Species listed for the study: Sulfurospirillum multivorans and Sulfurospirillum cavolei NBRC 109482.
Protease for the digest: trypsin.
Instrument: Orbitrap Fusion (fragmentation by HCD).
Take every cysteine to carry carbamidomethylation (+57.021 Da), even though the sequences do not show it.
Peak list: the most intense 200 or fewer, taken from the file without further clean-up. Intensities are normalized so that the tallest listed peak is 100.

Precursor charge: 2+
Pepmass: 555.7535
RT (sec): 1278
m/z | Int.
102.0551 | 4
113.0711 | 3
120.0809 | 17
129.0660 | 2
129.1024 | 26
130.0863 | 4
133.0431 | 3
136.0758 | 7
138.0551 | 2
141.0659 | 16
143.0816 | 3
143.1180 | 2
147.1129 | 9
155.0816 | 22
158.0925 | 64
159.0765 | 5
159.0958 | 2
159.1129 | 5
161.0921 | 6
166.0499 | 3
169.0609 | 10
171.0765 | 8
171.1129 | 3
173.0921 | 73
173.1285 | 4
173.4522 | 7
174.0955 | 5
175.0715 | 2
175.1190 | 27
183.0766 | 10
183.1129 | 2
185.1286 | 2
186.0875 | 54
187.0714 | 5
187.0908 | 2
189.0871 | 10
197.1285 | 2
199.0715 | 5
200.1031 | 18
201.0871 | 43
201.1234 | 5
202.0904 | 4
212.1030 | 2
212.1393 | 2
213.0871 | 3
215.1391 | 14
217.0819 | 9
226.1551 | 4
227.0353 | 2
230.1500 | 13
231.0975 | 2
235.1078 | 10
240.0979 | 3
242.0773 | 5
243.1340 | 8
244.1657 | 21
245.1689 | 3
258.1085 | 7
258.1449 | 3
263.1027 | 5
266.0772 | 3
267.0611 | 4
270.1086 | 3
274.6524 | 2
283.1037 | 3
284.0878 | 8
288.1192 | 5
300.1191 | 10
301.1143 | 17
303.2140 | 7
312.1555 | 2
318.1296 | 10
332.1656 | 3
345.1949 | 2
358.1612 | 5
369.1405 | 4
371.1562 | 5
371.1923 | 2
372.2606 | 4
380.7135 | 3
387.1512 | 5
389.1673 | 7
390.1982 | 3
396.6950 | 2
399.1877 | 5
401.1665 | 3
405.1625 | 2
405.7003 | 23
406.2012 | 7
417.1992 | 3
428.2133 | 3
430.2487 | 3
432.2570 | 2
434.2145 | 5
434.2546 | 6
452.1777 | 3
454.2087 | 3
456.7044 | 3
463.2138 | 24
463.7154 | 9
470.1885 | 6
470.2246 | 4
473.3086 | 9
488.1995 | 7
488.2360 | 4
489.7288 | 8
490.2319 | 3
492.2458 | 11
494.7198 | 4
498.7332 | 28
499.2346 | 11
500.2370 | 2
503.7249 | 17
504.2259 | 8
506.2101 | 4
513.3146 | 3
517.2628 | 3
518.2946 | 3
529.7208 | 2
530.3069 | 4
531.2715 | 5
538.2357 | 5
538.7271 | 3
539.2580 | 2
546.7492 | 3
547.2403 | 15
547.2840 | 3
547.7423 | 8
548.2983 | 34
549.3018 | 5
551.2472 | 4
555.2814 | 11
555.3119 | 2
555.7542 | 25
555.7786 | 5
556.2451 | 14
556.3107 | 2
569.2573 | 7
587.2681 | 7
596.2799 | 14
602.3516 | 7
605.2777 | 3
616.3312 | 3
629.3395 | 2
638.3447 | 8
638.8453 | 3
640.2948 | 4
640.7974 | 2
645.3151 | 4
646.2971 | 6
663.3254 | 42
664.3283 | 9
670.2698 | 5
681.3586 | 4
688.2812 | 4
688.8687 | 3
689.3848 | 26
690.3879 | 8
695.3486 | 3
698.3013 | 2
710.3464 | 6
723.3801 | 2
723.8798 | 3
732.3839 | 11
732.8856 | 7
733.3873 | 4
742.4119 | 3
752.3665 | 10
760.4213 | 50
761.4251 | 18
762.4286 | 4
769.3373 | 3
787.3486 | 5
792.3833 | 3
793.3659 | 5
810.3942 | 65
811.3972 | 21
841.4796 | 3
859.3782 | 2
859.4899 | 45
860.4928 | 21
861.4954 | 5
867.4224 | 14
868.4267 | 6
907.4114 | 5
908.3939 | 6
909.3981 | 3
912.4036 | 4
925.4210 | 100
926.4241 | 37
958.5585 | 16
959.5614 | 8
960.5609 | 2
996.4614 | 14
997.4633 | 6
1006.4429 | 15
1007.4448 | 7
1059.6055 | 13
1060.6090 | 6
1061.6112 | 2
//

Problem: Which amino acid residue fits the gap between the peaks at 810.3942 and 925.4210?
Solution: Gap: 115.0268 | Match: aspartate (D) | Residue mass: 115.0269

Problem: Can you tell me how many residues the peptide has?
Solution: 9 residues.

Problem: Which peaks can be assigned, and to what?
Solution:
175.1190,y1+
303.2140,y2+
434.2546,y3+
548.2983,y4+
274.6524,y4++
663.3254,y5+
332.1656,y5++
810.3942,y6+
405.7003,y6++
925.4210,y7+
463.2138,y7++
996.4614,y8+
498.7332,y8++
186.0875,b2+
301.1143,b3+
531.2715,y4-NH3+
645.3151,y5-H2O+
646.2971,y5-NH3+
792.3833,y6-H2O+
793.3659,y6-NH3+
396.6950,y6-H2O++
907.4114,y7-H2O+
908.3939,y7-NH3+
454.2087,y7-H2O++
489.7288,y8-H2O++
169.0609,b2-NH3+
283.1037,b3-H2O+
284.0878,b3-NH3+
158.0925,a2+
546.7492,prec-H2O++
547.2403,prec-NH3++
555.7542,prec++
159.0765,internal-AD-CO
187.0714,internal-AD
235.1078,internal-DF-CO
263.1027,internal-DF
120.0809,immonium F
159.0958,a2+ M+1
187.0908,b2+ M+1
406.2012,y6++ M+1
463.7154,y7++ M+1
490.2319,y8-H2O++ M+1
499.2346,y8++ M+1
547.7423,prec-NH3++ M+1
549.3018,y4+ M+1
664.3283,y5+ M+1
811.3972,y6+ M+1
909.3981,y7-NH3+ M+1
926.4241,y7+ M+1
997.4633,y8+ M+1

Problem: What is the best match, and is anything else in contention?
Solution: NADFDNMKR
Chance of being right: 99%

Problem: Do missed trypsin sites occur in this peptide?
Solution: Cleavage was missed after K8, for a total of 1.